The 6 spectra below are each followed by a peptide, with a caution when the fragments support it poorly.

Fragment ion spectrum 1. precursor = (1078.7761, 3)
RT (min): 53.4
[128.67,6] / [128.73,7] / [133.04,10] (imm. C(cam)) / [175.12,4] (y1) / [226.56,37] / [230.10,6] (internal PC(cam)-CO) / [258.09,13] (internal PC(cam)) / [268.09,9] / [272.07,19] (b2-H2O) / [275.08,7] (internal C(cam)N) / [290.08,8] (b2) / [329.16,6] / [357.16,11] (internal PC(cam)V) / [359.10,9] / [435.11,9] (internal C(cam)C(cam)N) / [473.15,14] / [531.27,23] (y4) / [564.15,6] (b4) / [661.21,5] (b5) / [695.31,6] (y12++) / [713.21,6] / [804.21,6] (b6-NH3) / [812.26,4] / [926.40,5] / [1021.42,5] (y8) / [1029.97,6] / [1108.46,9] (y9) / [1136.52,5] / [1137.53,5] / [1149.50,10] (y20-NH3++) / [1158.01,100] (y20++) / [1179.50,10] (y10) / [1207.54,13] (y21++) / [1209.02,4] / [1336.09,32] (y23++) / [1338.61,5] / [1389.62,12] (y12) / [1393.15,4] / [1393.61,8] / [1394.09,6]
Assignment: (ac)-SC(cam)C(cam)NPC(cam)VPC(cam)RPC(cam)GPTPLASSC(cam)NEPC(cam)VR
Confidence: good
Mods: acetylation on the N-terminus, carbamidomethylation on C2, carbamidomethylation on C3, carbamidomethylation on C6, carbamidomethylation on C9, carbamidomethylation on C12, carbamidomethylation on C21 and carbamidomethylation on C25

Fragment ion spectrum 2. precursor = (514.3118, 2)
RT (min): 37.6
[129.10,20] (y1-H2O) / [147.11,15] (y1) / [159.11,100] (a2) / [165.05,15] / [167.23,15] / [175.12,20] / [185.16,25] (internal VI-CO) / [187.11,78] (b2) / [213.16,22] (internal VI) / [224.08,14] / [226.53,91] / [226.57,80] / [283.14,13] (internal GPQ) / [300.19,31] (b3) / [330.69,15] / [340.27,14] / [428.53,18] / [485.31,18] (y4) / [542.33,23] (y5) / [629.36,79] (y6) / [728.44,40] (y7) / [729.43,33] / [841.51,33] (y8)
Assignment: SVIVSGPQLK
Confidence: firm
Mods: none

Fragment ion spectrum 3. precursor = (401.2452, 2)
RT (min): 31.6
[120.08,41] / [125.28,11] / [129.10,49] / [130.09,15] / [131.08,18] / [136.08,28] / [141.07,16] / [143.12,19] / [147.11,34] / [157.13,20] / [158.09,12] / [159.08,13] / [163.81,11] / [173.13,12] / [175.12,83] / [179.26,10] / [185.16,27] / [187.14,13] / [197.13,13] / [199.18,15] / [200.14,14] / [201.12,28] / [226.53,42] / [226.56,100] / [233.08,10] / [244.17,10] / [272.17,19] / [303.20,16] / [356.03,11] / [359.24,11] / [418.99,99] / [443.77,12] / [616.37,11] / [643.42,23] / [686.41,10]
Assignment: unidentified

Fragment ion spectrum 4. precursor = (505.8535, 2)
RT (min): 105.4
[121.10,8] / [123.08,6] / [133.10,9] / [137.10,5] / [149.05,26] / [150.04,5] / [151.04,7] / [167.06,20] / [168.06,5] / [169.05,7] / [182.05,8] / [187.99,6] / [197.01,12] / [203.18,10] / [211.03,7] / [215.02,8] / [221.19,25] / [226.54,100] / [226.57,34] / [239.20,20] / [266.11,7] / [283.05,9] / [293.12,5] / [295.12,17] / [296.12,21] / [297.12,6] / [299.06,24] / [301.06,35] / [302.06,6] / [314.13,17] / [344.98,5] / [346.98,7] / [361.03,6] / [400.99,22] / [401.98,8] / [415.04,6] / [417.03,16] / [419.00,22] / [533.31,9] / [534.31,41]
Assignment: no peptide assigned

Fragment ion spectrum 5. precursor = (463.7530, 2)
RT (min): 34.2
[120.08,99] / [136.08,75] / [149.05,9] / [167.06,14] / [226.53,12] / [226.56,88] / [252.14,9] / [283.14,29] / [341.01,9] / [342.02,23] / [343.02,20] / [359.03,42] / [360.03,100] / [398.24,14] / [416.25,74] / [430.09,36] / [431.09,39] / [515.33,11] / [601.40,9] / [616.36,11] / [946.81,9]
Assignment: unassigned

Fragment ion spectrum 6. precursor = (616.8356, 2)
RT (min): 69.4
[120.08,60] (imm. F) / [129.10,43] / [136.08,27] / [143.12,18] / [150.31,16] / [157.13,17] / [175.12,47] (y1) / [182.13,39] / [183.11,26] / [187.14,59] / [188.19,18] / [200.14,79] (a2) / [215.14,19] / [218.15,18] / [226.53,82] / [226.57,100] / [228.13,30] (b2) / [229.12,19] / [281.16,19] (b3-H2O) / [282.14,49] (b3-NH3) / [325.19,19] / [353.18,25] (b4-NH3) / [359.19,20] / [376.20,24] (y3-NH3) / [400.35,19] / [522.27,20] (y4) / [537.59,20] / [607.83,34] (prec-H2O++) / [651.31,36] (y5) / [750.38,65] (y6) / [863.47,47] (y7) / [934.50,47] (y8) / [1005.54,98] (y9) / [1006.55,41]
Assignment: QVAALVEEFAR
Confidence: firm
Mods: none

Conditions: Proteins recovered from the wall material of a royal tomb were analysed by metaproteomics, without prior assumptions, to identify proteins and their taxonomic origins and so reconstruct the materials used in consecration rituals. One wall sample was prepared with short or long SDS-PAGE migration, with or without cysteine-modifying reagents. Proteolytic enzyme: trypsin. Fragment spectra were generated by HCD and measured on Orbitrap Exploris 480.